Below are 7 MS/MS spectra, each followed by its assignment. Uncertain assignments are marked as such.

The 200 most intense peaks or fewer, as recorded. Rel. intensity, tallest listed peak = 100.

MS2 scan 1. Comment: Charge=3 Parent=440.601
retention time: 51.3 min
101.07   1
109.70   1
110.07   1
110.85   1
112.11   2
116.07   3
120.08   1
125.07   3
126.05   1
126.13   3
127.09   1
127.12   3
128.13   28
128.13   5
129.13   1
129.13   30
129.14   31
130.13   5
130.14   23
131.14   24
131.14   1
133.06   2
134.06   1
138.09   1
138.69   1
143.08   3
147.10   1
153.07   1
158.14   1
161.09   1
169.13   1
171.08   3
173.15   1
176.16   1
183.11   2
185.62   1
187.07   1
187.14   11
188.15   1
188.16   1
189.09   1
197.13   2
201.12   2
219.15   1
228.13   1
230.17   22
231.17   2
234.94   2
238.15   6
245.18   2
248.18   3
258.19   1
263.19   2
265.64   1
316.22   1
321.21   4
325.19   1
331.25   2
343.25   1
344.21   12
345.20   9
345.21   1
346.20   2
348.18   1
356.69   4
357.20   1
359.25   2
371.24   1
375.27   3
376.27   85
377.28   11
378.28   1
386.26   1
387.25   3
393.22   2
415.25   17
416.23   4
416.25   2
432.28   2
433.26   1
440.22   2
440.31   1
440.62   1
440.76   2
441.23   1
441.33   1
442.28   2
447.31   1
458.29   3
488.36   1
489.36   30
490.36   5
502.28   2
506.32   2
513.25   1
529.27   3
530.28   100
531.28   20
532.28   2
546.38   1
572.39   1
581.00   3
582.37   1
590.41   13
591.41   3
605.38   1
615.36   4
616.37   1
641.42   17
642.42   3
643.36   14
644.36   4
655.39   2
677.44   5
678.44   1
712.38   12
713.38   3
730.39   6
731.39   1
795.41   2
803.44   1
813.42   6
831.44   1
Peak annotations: [(530.28, "b3"), (376.27, "y1"), (129.14, "reporter"), (489.36, "y2"), (129.13, "reporter"), (128.13, "reporter"), (131.14, "reporter"), (130.14, "reporter"), (230.17, "cleaved tag"), (531.28, "b3 13C"), (415.25, "b2"), (643.36, "b4"), (590.41, "y3"), (344.21, "b1"), (712.38, "b5-H2O"), (377.28, "y1 13C"), (813.42, "b6-H2O"), (730.39, "b5"), (490.36, "y2 13C"), (128.13, "reporter"), (677.44, "y4"), (130.13, "reporter"), (615.36, "a4"), (644.36, "b4 13C"), (387.25, "a2"), (171.08, "int ST-H2O"), (126.13, "reporter"), (591.41, "y3 13C"), (127.12, "reporter"), (713.38, "b5-H2O 13C"), (416.25, "b2 13C"), (231.17, "cleaved tag 13C"), (532.28, "b3 13C2"), (201.12, "int LS"), (359.25, "y1-NH3"), (183.11, "int LS-H2O"), (502.28, "a3"), (245.18, "y2²⁺"), (345.21, "b1 13C"), (189.09, "int ST"), (731.39, "b5 13C"), (513.25, "b3-NH3"), (161.09, "int ST-CO"), (678.44, "y4 13C"), (616.37, "a4 13C"), (131.14, "reporter"), (831.44, "b6"), (378.28, "y1 13C2"), (572.39, "y3-H2O"), (316.22, "a1"), (803.44, "a6"), (129.13, "reporter"), (187.07, "int AN[Deamidated]")]
Proposed sequence: [TMT6plex]-NAN[Deamidated]LSTIK[TMT6plex], probable, 90%; else [TMT6plex]-N[Deamidated]ANLSTIK[TMT6plex], outside chance, 10%
The fragments leave the site open.
Modifications: a TMT 6/10/11-plex tag on the N-terminus, deamidation on N3 and a TMT 6/10/11-plex tag on K8

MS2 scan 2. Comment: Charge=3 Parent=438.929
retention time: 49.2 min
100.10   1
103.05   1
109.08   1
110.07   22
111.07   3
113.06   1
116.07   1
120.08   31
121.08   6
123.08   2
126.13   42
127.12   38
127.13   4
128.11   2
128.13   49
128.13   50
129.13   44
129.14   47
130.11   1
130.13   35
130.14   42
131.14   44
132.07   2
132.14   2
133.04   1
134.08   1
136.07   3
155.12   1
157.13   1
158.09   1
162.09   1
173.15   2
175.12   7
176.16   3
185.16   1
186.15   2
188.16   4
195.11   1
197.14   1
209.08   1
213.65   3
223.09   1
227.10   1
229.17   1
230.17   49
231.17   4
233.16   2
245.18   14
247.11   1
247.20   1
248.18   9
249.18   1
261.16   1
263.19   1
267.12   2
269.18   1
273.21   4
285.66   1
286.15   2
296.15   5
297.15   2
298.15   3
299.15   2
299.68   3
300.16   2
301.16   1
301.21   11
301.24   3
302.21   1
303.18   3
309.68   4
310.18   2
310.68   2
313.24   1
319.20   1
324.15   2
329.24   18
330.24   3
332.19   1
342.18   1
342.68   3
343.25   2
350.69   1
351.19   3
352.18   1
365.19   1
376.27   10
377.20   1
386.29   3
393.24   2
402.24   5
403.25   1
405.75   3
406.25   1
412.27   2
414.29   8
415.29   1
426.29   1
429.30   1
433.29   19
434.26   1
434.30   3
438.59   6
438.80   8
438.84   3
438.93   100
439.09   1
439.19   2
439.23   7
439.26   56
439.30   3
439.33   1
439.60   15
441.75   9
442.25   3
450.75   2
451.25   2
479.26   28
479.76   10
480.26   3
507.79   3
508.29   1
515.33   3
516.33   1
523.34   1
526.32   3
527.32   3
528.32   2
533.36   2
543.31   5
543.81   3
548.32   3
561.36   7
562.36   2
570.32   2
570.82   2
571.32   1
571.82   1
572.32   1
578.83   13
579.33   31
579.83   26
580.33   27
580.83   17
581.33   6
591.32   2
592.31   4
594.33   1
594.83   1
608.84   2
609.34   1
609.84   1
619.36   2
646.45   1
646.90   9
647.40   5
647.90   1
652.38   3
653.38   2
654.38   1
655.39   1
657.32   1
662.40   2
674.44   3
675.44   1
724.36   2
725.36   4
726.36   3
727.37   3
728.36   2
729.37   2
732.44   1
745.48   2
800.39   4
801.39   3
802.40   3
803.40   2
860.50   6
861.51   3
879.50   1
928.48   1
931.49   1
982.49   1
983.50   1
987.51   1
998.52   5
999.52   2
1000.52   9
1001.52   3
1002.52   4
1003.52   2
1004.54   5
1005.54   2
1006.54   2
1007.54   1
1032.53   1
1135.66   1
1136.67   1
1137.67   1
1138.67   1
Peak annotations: [(438.93, "parent³⁺"), (128.13, "reporter"), (230.17, "cleaved tag"), (128.13, "reporter"), (129.14, "reporter"), (131.14, "reporter"), (129.13, "reporter"), (126.13, "reporter"), (130.14, "reporter"), (127.12, "reporter"), (130.13, "reporter"), (120.08, "imm(F)"), (433.29, "y2"), (301.21, "b1"), (376.27, "y1"), (414.29, "b2"), (561.36, "b3"), (121.08, "imm(F) 13C"), (127.13, "reporter"), (231.17, "cleaved tag 13C"), (273.21, "a1"), (386.29, "a2"), (674.44, "b4"), (507.79, "y7²⁺"), (434.30, "y2 13C"), (745.48, "b5"), (451.25, "y6²⁺"), (562.36, "b3 13C"), (132.14, "reporter 13C"), (533.36, "a3"), (415.29, "b2 13C"), (646.45, "a4"), (508.29, "y7²⁺ 13C"), (302.21, "b1 13C"), (675.44, "b4 13C"), (285.66, "y3²⁺")]
Proposed sequence: [TMT6plex]-AIFLADGK[TMT6plex] plus a sodium ion in place of a proton (+21.982 Da), site not determined, probable, 90%

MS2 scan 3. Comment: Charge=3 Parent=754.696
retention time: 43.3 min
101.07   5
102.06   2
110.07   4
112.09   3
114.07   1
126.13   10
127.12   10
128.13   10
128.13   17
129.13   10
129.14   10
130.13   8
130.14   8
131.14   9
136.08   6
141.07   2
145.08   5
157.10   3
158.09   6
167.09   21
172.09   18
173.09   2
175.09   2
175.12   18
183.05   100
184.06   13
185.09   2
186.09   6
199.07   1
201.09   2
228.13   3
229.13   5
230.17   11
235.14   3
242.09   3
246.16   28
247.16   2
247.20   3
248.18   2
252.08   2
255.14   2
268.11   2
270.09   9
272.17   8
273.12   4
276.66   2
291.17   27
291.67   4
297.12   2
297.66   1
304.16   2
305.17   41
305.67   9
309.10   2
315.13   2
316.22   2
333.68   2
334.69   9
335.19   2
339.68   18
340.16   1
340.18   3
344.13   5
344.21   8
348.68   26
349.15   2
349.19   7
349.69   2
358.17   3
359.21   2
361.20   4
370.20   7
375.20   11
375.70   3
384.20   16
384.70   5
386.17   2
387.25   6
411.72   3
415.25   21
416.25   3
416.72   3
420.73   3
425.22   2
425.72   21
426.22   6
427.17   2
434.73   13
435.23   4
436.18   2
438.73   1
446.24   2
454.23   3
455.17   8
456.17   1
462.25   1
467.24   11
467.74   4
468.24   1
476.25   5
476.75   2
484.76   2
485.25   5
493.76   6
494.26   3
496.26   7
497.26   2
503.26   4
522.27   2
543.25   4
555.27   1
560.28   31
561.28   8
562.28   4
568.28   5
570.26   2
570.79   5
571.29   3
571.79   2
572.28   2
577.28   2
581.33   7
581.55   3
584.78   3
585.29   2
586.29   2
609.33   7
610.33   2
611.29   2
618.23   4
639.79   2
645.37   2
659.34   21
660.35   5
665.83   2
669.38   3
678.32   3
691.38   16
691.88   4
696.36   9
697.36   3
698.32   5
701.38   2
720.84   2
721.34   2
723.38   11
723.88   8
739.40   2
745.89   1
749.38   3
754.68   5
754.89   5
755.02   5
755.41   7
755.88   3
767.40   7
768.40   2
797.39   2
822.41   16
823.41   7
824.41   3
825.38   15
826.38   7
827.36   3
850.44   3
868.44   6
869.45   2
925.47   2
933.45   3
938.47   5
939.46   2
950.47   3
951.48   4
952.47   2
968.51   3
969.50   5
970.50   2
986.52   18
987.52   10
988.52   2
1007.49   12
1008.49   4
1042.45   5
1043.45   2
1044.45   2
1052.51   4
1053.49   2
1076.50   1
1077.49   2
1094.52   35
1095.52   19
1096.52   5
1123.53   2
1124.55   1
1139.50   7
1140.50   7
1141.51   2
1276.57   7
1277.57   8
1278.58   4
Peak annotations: none made
Proposed sequence: unknown

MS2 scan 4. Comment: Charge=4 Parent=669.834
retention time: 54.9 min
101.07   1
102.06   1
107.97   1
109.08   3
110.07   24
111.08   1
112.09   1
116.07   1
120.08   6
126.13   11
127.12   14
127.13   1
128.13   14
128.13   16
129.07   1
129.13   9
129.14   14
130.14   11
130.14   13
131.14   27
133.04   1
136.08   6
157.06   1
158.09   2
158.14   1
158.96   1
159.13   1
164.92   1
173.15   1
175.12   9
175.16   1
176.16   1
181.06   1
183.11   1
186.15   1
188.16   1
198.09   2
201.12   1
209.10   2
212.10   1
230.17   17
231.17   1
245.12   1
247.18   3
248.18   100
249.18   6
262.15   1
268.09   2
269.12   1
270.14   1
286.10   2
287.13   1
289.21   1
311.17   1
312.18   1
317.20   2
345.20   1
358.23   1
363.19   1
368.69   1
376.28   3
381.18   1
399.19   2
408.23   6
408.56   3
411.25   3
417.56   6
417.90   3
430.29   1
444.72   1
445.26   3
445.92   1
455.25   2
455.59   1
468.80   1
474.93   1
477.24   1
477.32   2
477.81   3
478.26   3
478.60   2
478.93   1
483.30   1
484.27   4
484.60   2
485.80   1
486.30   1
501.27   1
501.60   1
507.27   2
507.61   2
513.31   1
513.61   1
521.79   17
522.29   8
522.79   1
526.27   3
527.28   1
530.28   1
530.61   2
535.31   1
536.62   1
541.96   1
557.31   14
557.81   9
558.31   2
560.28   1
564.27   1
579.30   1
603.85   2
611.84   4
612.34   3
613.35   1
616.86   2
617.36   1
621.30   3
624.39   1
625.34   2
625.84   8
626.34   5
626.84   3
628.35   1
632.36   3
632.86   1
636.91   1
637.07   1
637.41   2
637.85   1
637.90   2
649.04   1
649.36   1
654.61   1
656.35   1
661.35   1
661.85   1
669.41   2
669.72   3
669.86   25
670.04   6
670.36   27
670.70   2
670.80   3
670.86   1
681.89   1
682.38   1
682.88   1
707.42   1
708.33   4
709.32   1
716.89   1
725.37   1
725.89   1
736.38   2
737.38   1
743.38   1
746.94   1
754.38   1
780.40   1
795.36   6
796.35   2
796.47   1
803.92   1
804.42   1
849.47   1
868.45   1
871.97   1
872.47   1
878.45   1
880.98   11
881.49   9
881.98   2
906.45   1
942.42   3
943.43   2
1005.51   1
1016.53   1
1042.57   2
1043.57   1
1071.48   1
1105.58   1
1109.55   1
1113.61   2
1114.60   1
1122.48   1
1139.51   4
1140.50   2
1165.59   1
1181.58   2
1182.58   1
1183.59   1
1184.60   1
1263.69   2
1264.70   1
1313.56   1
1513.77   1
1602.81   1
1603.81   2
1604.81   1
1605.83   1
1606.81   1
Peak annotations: [(131.14, "reporter"), (110.07, "imm(H)"), (230.17, "cleaved tag"), (521.79, "b7²⁺"), (128.13, "reporter"), (128.13, "reporter"), (129.14, "reporter"), (127.12, "reporter"), (557.31, "b8²⁺"), (130.14, "reporter"), (126.13, "reporter"), (130.14, "reporter"), (175.12, "y1"), (557.81, "b8²⁺ 13C"), (129.13, "reporter"), (522.29, "b7²⁺ 13C"), (625.84, "b9²⁺"), (120.08, "imm(F)"), (417.56, "b9³⁺"), (795.36, "y8"), (626.34, "b9²⁺ 13C"), (1139.51, "y11"), (484.27, "b11³⁺"), (708.33, "y7"), (417.90, "b9³⁺ 13C"), (942.42, "y9"), (621.30, "y6"), (626.84, "b9²⁺ 13C2"), (158.09, "y1-NH3"), (1113.61, "b8"), (484.60, "b11³⁺ 13C"), (558.31, "b8²⁺ 13C2"), (1042.57, "b7"), (943.43, "y9 13C"), (455.25, "b10³⁺"), (796.35, "y8 13C"), (101.07, "imm(Q)"), (231.17, "cleaved tag 13C"), (682.38, "b10²⁺"), (522.79, "b7²⁺ 13C2"), (709.32, "y7 13C"), (102.06, "imm(E)"), (803.92, "b13²⁺"), (112.09, "imm(R-NH3)"), (455.59, "b10³⁺ 13C"), (716.89, "b11-H2O²⁺"), (725.89, "b11²⁺"), (804.42, "b13²⁺ 13C"), (262.15, "y2"), (564.27, "y5"), (1122.48, "y11-NH3"), (682.88, "b10²⁺ 13C"), (477.24, "y4"), (1043.57, "b7 13C"), (111.08, "imm(H) 13C"), (245.12, "y2-NH3"), (127.13, "reporter"), (1313.56, "y13")]
Proposed sequence: [TMT6plex]-RLLEGEDAHLSSS[Dehydrated]QFSSGSQSSR, uncertain, 60%; else [TMT6plex]-RLLEGEDAHLSS[Dehydrated]SQFSSGSQSSR, outside chance, 15%; else [TMT6plex]-RLLEGEDAHLS[Dehydrated]SSQFSSGSQSSR, outside chance, 15%
The fragments leave the site open.

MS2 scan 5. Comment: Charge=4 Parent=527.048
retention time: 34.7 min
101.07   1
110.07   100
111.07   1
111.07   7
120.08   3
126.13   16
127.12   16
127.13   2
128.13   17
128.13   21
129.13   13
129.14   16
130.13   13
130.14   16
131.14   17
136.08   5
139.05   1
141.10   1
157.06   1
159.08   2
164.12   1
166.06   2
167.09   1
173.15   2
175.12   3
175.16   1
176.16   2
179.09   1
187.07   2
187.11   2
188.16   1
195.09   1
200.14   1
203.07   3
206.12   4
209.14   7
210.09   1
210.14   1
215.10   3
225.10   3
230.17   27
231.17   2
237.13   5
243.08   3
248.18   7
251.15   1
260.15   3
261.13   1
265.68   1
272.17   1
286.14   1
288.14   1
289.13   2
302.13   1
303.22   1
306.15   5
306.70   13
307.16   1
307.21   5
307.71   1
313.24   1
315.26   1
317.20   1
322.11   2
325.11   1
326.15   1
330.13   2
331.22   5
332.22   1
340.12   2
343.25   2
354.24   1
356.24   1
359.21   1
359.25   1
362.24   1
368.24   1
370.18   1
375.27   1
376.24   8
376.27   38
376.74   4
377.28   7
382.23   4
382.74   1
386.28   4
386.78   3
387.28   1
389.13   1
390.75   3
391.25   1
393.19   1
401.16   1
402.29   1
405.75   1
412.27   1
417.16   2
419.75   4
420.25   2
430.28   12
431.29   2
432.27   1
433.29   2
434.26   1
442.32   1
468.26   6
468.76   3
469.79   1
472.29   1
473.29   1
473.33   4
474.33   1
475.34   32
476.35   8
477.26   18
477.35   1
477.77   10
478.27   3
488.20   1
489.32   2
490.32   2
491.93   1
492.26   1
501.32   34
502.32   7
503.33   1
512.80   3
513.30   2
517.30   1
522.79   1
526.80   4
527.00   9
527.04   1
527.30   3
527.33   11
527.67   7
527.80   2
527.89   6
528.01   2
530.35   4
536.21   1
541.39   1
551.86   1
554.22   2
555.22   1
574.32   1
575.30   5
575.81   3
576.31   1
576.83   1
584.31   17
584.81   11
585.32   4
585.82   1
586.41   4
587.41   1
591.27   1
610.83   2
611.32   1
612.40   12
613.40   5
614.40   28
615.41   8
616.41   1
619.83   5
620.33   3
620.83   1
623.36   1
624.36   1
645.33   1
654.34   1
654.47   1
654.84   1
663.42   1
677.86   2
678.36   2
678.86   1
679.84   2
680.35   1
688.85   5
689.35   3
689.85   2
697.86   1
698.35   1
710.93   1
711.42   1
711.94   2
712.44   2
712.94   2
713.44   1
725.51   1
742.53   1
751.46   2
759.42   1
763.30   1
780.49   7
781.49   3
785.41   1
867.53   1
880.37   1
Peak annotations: [(110.07, "imm(H)"), (376.27, "y1"), (501.32, "b3"), (475.34, "y2"), (614.40, "b4"), (230.17, "cleaved tag"), (128.13, "reporter"), (477.26, "b7²⁺"), (584.31, "b9²⁺"), (131.14, "reporter"), (128.13, "reporter"), (126.13, "reporter"), (129.14, "reporter"), (127.12, "reporter"), (130.14, "reporter"), (306.70, "y3²⁺"), (130.13, "reporter"), (129.13, "reporter"), (612.40, "y3"), (430.28, "b2"), (584.81, "b9²⁺ 13C"), (477.77, "b7²⁺ 13C"), (615.41, "b4 13C"), (376.24, "b5²⁺"), (476.35, "y2 13C"), (209.14, "int VH-CO"), (502.32, "b3 13C"), (377.28, "y1 13C"), (111.07, "imm(H) 13C"), (780.49, "y5"), (468.26, "b7-H2O²⁺"), (575.30, "b9-H2O²⁺"), (688.85, "b12-H2O²⁺"), (237.13, "int VH"), (613.40, "y3 13C"), (619.83, "b10²⁺"), (331.22, "b1"), (306.15, "int S[Dehydrated]VH"), (307.21, "y3²⁺ 13C"), (586.41, "a4"), (419.75, "b6²⁺"), (382.23, "y5-NH3²⁺"), (376.74, "b5²⁺ 13C"), (585.32, "b9²⁺ 13C2"), (473.33, "a3"), (689.35, "b12-H2O²⁺ 13C"), (215.10, "int DV"), (620.33, "b10²⁺ 13C"), (225.10, "int HS"), (478.27, "b7²⁺ 13C2"), (781.49, "y5 13C"), (390.75, "y5²⁺"), (203.07, "int SD"), (575.81, "b9-H2O²⁺ 13C"), (468.76, "b7-H2O²⁺ 13C"), (187.07, "int DA"), (187.11, "int DV-CO"), (689.85, "b12-H2O²⁺ 13C2"), (340.12, "int HSD"), (431.29, "b2 13C"), (417.16, "int SDVD"), (330.13, "int DVD"), (420.25, "b6²⁺ 13C"), (677.86, "y11²⁺"), (159.08, "int AS"), (231.17, "cleaved tag 13C"), (751.46, "b5"), (678.36, "y11²⁺ 13C"), (127.13, "reporter"), (610.83, "b10-H2O²⁺"), (322.11, "int HSD-H2O"), (503.33, "b3 13C2"), (576.83, "y9²⁺"), (307.71, "y3²⁺ 13C2"), (654.34, "b11-H2O²⁺"), (402.29, "a2"), (469.79, "y7²⁺"), (359.25, "y1-NH3"), (382.74, "y5-NH3²⁺ 13C"), (587.41, "a4 13C"), (391.25, "y5²⁺ 13C"), (302.13, "int SDV"), (474.33, "a3 13C"), (867.53, "y6"), (611.32, "b10-H2O²⁺ 13C"), (616.41, "b4 13C2"), (620.83, "b10²⁺ 13C2"), (522.79, "parent-NH3⁴⁺"), (412.27, "b2-H2O"), (251.15, "int IH"), (678.86, "y11²⁺ 13C2"), (332.22, "b1 13C"), (698.35, "b12²⁺ 13C"), (697.86, "b12²⁺"), (477.35, "y2 13C2"), (527.04, "parent⁴⁺"), (303.22, "a1"), (157.06, "int SS[Dehydrated]"), (585.82, "b9²⁺ 13C3"), (210.14, "int VH-CO 13C"), (434.26, "y6²⁺"), (576.31, "b9-H2O²⁺ 13C2"), (356.24, "y4²⁺"), (307.16, "int S[Dehydrated]VH 13C"), (401.16, "int DVDA"), (286.14, "int VDA"), (139.05, "int SS[Dehydrated]-H2O"), (288.14, "int S[Dehydrated]VH-H2O"), (654.84, "b11-H2O²⁺ 13C"), (393.19, "int SS[Dehydrated]VH")]
Proposed sequence: [TMT6plex]-TVAIHSDVDASS[Dehydrated]VHVK[TMT6plex], favoured, 80%; else [TMT6plex]-TVAIHSDVDAS[Dehydrated]SVHVK[TMT6plex], outside chance, 5%
The fragments leave the site open.

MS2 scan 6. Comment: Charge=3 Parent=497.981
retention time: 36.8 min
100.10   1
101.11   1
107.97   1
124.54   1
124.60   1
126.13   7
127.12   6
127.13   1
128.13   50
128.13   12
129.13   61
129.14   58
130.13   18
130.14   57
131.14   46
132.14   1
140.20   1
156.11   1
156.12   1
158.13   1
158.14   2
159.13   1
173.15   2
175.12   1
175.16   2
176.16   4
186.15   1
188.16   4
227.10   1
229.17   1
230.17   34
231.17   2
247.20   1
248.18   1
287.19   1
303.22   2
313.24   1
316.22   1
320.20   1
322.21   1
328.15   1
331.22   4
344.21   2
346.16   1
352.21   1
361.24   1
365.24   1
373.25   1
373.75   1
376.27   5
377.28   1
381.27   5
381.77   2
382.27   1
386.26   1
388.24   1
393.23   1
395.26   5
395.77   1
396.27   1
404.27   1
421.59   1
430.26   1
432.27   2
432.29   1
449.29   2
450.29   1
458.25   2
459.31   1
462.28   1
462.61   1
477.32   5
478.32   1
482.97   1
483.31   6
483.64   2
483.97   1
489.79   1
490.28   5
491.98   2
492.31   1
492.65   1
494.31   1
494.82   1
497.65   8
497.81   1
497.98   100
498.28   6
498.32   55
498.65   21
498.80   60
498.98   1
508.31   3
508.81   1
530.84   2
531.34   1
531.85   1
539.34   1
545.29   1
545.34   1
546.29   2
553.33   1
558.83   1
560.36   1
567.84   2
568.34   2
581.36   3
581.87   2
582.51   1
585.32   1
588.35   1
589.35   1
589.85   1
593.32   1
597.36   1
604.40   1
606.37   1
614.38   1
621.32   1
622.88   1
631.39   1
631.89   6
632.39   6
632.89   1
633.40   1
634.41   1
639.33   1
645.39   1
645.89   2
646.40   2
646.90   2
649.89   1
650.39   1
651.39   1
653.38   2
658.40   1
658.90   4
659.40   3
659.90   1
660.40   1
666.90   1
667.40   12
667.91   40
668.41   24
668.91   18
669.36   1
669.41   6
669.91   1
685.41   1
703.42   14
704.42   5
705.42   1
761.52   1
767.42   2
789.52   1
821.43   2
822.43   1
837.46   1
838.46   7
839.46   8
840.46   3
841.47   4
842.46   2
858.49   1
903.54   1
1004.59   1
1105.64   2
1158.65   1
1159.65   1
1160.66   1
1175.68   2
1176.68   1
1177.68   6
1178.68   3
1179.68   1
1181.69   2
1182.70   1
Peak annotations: [(497.98, "parent³⁺"), (129.13, "reporter"), (129.14, "reporter"), (130.14, "reporter"), (498.32, "parent³⁺ 13C"), (128.13, "reporter"), (131.14, "reporter"), (230.17, "cleaved tag"), (498.65, "parent³⁺ 13C2"), (130.13, "reporter"), (703.42, "y4"), (128.13, "reporter"), (126.13, "reporter"), (127.12, "reporter"), (376.27, "y1"), (395.26, "b3²⁺"), (477.32, "y2"), (704.42, "y4 13C"), (331.22, "b1"), (508.31, "b5²⁺"), (581.36, "y6²⁺"), (530.84, "y5²⁺"), (432.27, "b2"), (303.22, "a1"), (491.98, "parent-H2O³⁺"), (581.87, "y6²⁺ 13C"), (231.17, "cleaved tag 13C"), (132.14, "reporter 13C"), (395.77, "b3²⁺ 13C"), (508.81, "b5²⁺ 13C"), (478.32, "y2 13C"), (459.31, "y2-H2O"), (492.31, "parent-H2O³⁺ 13C"), (492.65, "parent-H2O³⁺ 13C2"), (404.27, "a2"), (558.83, "b6²⁺"), (386.26, "b3-H2O²⁺"), (531.34, "y5²⁺ 13C"), (606.37, "y3"), (705.42, "y4 13C2"), (396.27, "b3²⁺ 13C2"), (789.52, "b3"), (127.13, "reporter"), (588.35, "y3-H2O"), (761.52, "a3"), (685.41, "y4-H2O"), (531.85, "y5²⁺ 13C2"), (498.98, "parent³⁺ 13C3"), (377.28, "y1 13C"), (352.21, "y4²⁺")]
Proposed sequence: [TMT6plex]-TTK[TMT6plex]PQ[Deamidated]TK[TMT6plex], secure, 99%
Modifications: a TMT 6/10/11-plex tag on the N-terminus, a TMT 6/10/11-plex tag on K3, deamidation on Q5 and a TMT 6/10/11-plex tag on K7

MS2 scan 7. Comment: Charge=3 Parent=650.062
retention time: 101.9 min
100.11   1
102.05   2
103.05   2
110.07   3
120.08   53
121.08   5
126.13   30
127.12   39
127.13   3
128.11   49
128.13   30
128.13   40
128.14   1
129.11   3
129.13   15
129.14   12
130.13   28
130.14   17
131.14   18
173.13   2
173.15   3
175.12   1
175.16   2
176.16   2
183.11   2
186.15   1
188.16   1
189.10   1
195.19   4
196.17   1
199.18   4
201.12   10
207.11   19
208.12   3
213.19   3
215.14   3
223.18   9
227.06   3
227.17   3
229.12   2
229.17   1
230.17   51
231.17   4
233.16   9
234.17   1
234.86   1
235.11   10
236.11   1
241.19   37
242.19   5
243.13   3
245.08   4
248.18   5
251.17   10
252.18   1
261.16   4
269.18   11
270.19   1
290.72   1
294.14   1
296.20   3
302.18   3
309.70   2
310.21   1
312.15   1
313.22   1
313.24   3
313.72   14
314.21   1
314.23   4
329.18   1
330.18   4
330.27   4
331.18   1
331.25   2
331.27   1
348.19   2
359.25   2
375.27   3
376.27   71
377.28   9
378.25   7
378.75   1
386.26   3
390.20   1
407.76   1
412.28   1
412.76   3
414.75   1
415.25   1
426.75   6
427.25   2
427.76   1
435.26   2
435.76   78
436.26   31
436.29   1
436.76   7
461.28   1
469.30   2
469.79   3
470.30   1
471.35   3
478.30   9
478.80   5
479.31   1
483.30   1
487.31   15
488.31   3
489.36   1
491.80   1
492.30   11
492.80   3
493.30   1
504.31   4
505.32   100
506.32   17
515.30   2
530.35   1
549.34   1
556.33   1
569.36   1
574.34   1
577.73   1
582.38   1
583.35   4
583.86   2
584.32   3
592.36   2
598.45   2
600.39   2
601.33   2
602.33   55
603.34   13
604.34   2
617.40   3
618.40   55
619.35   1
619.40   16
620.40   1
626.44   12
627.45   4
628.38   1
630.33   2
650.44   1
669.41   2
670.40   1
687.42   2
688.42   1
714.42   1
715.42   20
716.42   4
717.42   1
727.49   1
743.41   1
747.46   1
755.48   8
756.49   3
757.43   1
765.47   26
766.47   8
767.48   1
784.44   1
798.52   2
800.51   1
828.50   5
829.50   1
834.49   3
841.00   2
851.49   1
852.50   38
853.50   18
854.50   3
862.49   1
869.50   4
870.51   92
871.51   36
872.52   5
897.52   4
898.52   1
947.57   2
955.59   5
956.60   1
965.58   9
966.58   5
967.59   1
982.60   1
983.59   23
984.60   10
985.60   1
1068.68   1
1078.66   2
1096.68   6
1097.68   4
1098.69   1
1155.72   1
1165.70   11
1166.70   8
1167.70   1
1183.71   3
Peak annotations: [(505.32, "y2"), (870.51, "b5"), (435.76, "b5²⁺"), (376.27, "y1"), (618.40, "y3"), (120.08, "imm(F)"), (230.17, "cleaved tag"), (128.13, "reporter"), (127.12, "reporter"), (852.50, "y5"), (871.51, "b5 13C"), (436.26, "b5²⁺ 13C"), (126.13, "reporter"), (128.13, "reporter"), (130.13, "reporter"), (765.47, "y4"), (983.59, "b6"), (207.11, "int SF-CO"), (853.50, "y5 13C"), (131.14, "reporter"), (506.32, "y2 13C"), (130.14, "reporter"), (619.40, "y3 13C"), (129.13, "reporter"), (487.31, "y2-H2O"), (313.72, "b3²⁺"), (626.44, "b3"), (129.14, "reporter"), (492.30, "b6²⁺"), (1165.70, "b8-H2O"), (984.60, "b6 13C"), (201.12, "int LS"), (235.11, "int SF"), (233.16, "int FL-CO"), (377.28, "y1 13C"), (965.58, "y6"), (766.47, "y4 13C"), (755.48, "b4"), (1166.70, "b8-H2O 13C"), (378.25, "b4²⁺"), (436.76, "b5²⁺ 13C2"), (1096.68, "b7"), (426.75, "y5²⁺"), (872.52, "b5 13C2"), (955.59, "a6"), (966.58, "y6 13C"), (121.08, "imm(F) 13C"), (245.08, "int ED"), (330.18, "int LSF-H2O"), (199.18, "int IL-CO"), (314.23, "b3²⁺ 13C"), (627.45, "b3 13C"), (1097.68, "b7 13C"), (261.16, "int FL"), (583.35, "b8-H2O²⁺"), (231.17, "cleaved tag 13C"), (492.80, "b6²⁺ 13C"), (296.20, "int ILS-H2O"), (488.31, "y2-H2O 13C"), (208.12, "int SF-CO 13C"), (243.13, "int LE"), (1183.71, "b8"), (834.49, "y5-H2O"), (127.13, "reporter"), (854.50, "y5 13C2"), (227.17, "int IL"), (756.49, "b4 13C"), (215.14, "int LE-CO"), (227.06, "int ED-H2O"), (183.11, "int LS-H2O"), (600.39, "y3-H2O"), (348.19, "int LSF"), (427.25, "y5²⁺ 13C"), (102.05, "imm(E)"), (229.12, "int DI"), (583.86, "b8-H2O²⁺ 13C"), (359.25, "y1-NH3"), (309.70, "y3²⁺"), (598.45, "a3"), (173.13, "int LS-CO"), (1078.66, "y7"), (592.36, "b8²⁺"), (947.57, "y6-H2O"), (493.30, "b6²⁺ 13C2"), (483.30, "y6²⁺"), (331.18, "int LSF-H2O 13C"), (985.60, "b6 13C2"), (727.49, "a4"), (620.40, "y3 13C2"), (956.60, "a6 13C"), (234.17, "int FL-CO 13C"), (767.48, "y4 13C2"), (967.59, "y6 13C2"), (427.76, "y5²⁺ 13C2"), (1068.68, "a7"), (1155.72, "a8"), (1167.70, "b8-H2O 13C2"), (747.46, "y4-H2O"), (128.14, "reporter"), (314.21, "int ILS"), (310.21, "y3²⁺ 13C"), (1098.69, "b7 13C2"), (461.28, "int ILSF"), (390.20, "int FLE"), (378.75, "b4²⁺ 13C"), (236.11, "int SF 13C")]
Proposed sequence: [TMT6plex]-ILK[Acetyl]EDILSFLEK[TMT6plex], probable, 90%
Modifications: a TMT 6/10/11-plex tag on the N-terminus, acetylation on K3 and a TMT 6/10/11-plex tag on K12

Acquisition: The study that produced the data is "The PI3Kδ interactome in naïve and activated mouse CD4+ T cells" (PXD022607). Sampled organism(s): Mus musculus. Conditions of this sample: material: CD4+ T cell blasts; extract: streptavidin affinity purification; mixed: p110δ-AviTag vs control pull-down, unstimulated vs TCR-stimulated. The protease used was trypsin. Run on Q Exactive Plus, fragmented with HCD.